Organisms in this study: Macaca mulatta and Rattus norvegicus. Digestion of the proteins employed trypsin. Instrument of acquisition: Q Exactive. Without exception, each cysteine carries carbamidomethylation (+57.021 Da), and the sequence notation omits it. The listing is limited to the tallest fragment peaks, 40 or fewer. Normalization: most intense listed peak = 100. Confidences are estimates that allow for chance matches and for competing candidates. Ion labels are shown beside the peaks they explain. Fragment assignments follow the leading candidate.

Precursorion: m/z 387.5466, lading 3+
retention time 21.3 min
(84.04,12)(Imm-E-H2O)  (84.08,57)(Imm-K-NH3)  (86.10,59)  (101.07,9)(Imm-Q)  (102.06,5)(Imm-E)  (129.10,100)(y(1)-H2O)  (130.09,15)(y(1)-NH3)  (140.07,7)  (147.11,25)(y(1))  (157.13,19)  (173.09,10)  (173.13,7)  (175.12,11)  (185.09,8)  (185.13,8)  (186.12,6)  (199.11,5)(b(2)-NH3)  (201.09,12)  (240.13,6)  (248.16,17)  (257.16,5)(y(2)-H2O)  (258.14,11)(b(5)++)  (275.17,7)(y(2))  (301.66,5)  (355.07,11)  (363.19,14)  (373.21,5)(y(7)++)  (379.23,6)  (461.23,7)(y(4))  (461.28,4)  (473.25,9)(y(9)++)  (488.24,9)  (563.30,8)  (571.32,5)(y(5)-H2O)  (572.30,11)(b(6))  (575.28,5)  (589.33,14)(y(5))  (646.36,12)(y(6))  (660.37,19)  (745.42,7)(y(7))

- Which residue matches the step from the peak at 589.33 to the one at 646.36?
  The observed gap, 57.03, agrees with the residue mass of glycine (G), 57.02.

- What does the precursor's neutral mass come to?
  Computed: 1159.618 Da. Method: (m/z − 1.00728) × 3.

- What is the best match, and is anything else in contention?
  SKAEVGKGEQK - very strong, 99%

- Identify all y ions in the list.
  y1, y2, y4, y5, y6, y7 and y9.